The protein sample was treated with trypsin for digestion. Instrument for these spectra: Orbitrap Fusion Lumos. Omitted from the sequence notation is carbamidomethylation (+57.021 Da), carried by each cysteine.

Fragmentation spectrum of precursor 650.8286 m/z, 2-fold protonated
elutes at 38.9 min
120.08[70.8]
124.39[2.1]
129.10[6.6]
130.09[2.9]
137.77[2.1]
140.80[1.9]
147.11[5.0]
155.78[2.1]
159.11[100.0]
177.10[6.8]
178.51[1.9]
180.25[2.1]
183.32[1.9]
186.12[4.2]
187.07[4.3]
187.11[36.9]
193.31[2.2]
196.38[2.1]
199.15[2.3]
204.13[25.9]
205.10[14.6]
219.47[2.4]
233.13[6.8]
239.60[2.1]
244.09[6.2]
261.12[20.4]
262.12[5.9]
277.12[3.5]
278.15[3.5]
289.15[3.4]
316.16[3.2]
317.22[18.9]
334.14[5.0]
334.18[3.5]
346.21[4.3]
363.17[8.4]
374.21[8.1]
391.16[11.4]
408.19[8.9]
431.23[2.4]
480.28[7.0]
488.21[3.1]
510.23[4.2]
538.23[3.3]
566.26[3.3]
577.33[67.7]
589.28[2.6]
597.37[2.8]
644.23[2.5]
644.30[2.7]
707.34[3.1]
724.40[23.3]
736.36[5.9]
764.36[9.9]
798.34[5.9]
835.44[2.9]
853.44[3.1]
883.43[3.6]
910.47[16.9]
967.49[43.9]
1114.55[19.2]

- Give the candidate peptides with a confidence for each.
  1. SVFGGEFPYIGK: 0.99

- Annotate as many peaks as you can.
  120.08 F immonium, 129.10 y1-H2O, 130.09 y1-NH3, 147.11 y1, 159.11 a2, 177.10 FG-CO internal, 186.12 y2-H2O, 187.07 GE internal, 187.11 b2, 204.13 y2, 205.10 FG internal, 233.13 PY-CO internal, 244.09 GGE internal, 261.12 PY internal, 262.12 FGG internal, 277.12 EF internal, 316.16 b3-H2O, 317.22 y3, 334.14 GEF internal, 334.18 b3, 374.21 PYI internal, 391.16 FGGE internal, 408.19 FPY internal, 431.23 PYIG internal, 480.28 y4, 577.33 y5, 724.40 y6, 835.44 y7-H2O, 853.44 y7, 910.47 y8, 967.49 y9, 1114.55 y10

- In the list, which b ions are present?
  b2 and b3.

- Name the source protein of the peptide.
  3-demethylubiquinone-9 3-methyltransferase (Fjoh_1711, A5FJ79), residues 23 to 34.

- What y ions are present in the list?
  y1, y2, y3, y4, y5, y6, y7, y8, y9 and y10.